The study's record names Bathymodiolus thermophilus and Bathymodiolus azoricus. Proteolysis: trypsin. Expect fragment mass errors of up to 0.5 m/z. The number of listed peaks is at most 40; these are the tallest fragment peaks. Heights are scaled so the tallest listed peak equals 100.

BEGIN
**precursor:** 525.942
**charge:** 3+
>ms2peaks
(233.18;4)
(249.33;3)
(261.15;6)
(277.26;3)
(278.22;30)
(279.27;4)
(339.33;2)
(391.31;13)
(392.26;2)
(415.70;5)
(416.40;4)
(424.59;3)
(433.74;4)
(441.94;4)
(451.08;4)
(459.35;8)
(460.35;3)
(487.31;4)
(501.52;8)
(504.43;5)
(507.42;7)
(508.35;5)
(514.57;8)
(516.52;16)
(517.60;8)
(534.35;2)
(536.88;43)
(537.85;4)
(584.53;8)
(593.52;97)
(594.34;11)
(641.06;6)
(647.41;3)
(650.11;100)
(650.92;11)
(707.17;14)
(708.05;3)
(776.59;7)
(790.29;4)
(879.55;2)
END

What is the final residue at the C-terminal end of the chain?
The residue is lysine (K).

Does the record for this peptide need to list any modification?
No, there is none to report.

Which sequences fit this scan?
YNIIATHTQATNTK
Confidence: secure, 99%

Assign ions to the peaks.
261.15 b2-NH3, 278.22 b2, 391.31 b3, 392.26 b3 iso1, 451.08 y8++, 487.31 b4-NH3, 501.52 y9++, 504.43 b4, 516.52 y5-H2O, 534.35 y5, 536.88 y10++, 593.52 y11++, 650.11 y12++, 707.17 y13++